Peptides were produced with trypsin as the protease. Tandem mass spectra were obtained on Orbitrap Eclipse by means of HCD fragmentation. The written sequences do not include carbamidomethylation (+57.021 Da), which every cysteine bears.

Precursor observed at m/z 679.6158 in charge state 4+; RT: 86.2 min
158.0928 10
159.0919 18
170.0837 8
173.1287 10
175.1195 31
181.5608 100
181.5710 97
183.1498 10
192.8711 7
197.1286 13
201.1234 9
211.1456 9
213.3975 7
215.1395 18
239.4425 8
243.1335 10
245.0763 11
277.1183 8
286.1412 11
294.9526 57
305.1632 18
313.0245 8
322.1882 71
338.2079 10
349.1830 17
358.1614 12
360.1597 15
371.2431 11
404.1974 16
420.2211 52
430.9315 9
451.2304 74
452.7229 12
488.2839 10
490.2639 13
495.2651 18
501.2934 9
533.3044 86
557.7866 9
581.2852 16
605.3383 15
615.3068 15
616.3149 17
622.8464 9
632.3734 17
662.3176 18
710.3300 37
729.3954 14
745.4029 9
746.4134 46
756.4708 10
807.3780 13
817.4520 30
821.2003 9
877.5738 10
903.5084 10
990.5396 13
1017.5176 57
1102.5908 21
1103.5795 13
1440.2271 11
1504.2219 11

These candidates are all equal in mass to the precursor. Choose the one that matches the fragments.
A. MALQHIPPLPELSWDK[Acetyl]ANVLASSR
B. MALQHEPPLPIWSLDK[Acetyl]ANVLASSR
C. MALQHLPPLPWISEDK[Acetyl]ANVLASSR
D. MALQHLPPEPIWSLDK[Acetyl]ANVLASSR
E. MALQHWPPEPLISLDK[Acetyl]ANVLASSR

Answer B: MALQHEPPLPIWSLDK[Acetyl]ANVLASSR. Matching the b and y ions to the spectrum gives 10 for A, 15 for B, 11 for C, 11 for D and 9 for E.

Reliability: 0.99
Peak labels:
mz,ion
158.09,y1-NH3
159.09,immonium W
175.12,y1
349.18,y3
404.20,b7(2+)
420.22,y4
452.72,b8(2+)
533.30,y5
557.79,b10(2+)
581.29,b5
632.37,y6
710.33,b6
729.40,y7-NH3
746.41,y7
807.38,b7
817.45,y8
1017.52,b9
1102.59,y10